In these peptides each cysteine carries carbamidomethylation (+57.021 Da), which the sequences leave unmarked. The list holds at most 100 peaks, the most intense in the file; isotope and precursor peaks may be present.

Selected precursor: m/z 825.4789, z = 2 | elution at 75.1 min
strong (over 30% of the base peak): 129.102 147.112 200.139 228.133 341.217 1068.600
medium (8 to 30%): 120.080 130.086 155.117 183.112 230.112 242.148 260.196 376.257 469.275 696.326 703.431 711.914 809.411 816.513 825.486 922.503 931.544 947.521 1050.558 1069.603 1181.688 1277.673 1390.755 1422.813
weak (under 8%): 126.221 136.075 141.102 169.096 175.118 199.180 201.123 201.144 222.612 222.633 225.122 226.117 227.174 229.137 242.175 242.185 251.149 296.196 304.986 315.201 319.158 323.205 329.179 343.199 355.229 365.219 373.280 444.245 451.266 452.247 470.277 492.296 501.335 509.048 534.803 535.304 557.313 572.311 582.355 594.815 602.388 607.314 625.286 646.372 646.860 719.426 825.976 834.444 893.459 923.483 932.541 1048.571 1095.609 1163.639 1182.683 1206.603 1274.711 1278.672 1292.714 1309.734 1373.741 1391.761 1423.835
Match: NILQLHDLTTGALLK
P(correct): 99%
Theoretical neutral mass: 1648.9512 Da
Intensity explained: 76%
From protein: Prolyl endopeptidase (Prep, Q9QUR6)
Location: 359-373
Protein's organism: Mus musculus
Precursor neutral mass: 1648.943 Da
Residues the ladder does not order: N1-I2, G11-A12
Ion assignments:
* 129.102 = y(1)-H2O
* 130.086 = y(1)-NH3
* 147.112 = y(1)
* 199.180 = int. IL-CO
* 200.139 = a(2)
* 201.144 = a(2) isotope
* 227.174 = int. IL
* 228.133 = b(2)
* 229.137 = b(2) isotope
* 230.112 = int. TGA
* 242.148 = int. LQ
* 242.185 = y(2)-H2O
* 251.149 = int. LH
* 260.196 = y(2)
* 323.205 = b(3)-H2O
* 341.217 = b(3)
* 343.199 = int. TGAL
* 355.229 = int. ILQ
* 373.280 = y(3)
* 451.266 = b(4)-H2O
* 452.247 = b(4)-NH3
* 469.275 = b(4)
* 470.277 = b(4) isotope
* 501.335 = y(5)
* 534.803 = y(10)++
* 535.304 = y(10)++ isotope
* 582.355 = b(5)
* 594.815 = b(11)-H2O++
* 602.388 = y(6)
* 646.372 = y(12)-H2O++
* 646.860 = y(12)-NH3++
* 703.431 = y(7)
* 711.914 = y(13)++
* 719.426 = b(6)
* 816.513 = y(8)
* 834.444 = b(7)
* 931.544 = y(9)
* 932.541 = y(9) isotope
* 947.521 = b(8)
* 1048.571 = b(9)
* 1068.600 = y(10)
* 1069.603 = y(10) isotope
* 1181.688 = y(11)
* 1182.683 = y(11) isotope
* 1277.673 = b(12)
* 1278.672 = b(12) isotope
* 1292.714 = y(12)-NH3
* 1309.734 = y(12)
* 1373.741 = b(13)-NH3
* 1390.755 = b(13)
* 1391.761 = b(13) isotope
* 1422.813 = y(13)

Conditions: Source organism: Mus musculus. Experimental condition: material: male germ cells; fraction: fraction 5. Protein cleavage by trypsin. Tandem mass spectra were obtained on Q Exactive HF by means of HCD fragmentation.